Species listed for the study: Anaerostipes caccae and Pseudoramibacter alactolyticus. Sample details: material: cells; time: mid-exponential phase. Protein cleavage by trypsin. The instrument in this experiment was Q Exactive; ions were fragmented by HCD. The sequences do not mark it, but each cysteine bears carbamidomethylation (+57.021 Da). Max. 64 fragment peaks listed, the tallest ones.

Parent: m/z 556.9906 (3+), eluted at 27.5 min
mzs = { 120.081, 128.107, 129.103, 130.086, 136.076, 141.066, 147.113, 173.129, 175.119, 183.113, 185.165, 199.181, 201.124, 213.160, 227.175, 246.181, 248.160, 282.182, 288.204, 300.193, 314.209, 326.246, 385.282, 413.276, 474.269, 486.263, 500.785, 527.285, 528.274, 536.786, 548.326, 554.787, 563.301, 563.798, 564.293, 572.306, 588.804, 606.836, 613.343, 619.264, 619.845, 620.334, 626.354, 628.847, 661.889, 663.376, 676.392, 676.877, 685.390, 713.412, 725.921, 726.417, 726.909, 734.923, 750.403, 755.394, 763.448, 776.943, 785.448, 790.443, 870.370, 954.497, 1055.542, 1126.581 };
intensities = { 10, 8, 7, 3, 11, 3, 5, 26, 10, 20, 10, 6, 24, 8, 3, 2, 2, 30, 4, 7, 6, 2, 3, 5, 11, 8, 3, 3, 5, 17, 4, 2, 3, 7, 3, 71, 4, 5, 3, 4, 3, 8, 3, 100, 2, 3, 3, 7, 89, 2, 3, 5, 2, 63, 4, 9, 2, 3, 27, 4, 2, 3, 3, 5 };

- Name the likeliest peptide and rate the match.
  VTVLIATGFHRPTTR
Estimated confidence: 99%

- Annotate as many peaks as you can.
  immonium F 120.081
a2 173.129
y1 175.119
b2-H2O 183.113
int. VL-CO 185.165
int. LI-CO 199.181
b2 201.124
int. VL 213.160
int. LI 227.175
b3-H2O 282.182
b3 300.193
int. TVL 314.209
int. VLI 326.246
a4 385.282
b4 413.276
y4 474.269
y8²⁺ 486.263
y9-NH3²⁺ 528.274
y9²⁺ 536.786
y10-H2O²⁺ 563.301
y10-NH3²⁺ 563.798
y10²⁺ 572.306
y5-NH3 613.343
y11-H2O²⁺ 619.845
y11-NH3²⁺ 620.334
y11²⁺ 628.847
y12-NH3²⁺ 676.877
y12²⁺ 685.390
y13-H2O²⁺ 725.921
y13-NH3²⁺ 726.417
y13²⁺ 734.923
y6-NH3 750.403
y14²⁺ 785.448
y8-NH3 954.497
y9-NH3 1055.542
y10-NH3 1126.581

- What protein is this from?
  Uncharacterized protein (ANACAC_01344, B0MCQ2, Anaerostipes caccae), residues 99 to 113.